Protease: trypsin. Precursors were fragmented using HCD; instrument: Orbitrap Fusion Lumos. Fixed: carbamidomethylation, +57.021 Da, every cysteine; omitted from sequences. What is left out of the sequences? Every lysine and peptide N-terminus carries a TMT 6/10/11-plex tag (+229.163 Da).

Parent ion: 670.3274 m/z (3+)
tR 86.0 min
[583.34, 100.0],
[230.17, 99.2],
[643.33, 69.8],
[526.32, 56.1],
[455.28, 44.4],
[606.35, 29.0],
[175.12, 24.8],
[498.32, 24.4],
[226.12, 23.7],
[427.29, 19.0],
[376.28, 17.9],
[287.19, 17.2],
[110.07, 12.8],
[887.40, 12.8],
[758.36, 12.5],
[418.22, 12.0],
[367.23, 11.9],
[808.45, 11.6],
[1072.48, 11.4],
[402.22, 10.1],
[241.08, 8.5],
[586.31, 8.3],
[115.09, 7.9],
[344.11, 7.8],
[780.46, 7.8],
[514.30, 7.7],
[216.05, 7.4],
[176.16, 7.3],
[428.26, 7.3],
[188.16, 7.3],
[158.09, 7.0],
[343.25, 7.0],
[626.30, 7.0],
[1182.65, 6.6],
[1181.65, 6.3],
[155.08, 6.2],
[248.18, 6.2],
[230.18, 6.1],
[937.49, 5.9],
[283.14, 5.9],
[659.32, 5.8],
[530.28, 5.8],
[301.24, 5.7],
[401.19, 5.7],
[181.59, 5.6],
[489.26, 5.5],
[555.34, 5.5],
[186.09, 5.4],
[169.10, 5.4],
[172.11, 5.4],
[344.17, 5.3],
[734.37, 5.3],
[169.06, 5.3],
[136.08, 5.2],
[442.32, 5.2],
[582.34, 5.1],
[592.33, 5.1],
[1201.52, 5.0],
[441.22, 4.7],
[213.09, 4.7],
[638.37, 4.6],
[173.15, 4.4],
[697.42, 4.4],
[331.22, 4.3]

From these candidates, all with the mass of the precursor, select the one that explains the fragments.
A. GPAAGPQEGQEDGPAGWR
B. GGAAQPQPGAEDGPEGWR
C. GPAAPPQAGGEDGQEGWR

Pick A, GPAAGPQEGQEDGPAGWR. Matched b and y ions: 15 for A, 3 for B and 5 for C.

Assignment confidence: 99%
Peak annotations: 175.12 y(1), 418.22 y(3), 489.26 y(4), 586.31 y(5), 643.33 y(6), 758.36 y(7), 887.40 y(8), 1072.48 y(10), 1201.52 y(11), 287.19 b(1), 455.28 b(3), 526.32 b(4), 583.34 b(5), 808.45 b(7), 937.49 b(8), 158.09 y(1)-NH3, 344.17 y(2)-NH3, 401.19 y(3)-NH3, 626.30 y(6)-NH3, 427.29 a(3), 498.32 a(4), 555.34 a(5), 780.46 a(7), 155.08 int GP, 169.10 int PA, 186.09 int GQ, 226.12 int PQ, 283.14 int GPQ, 230.17 intact tag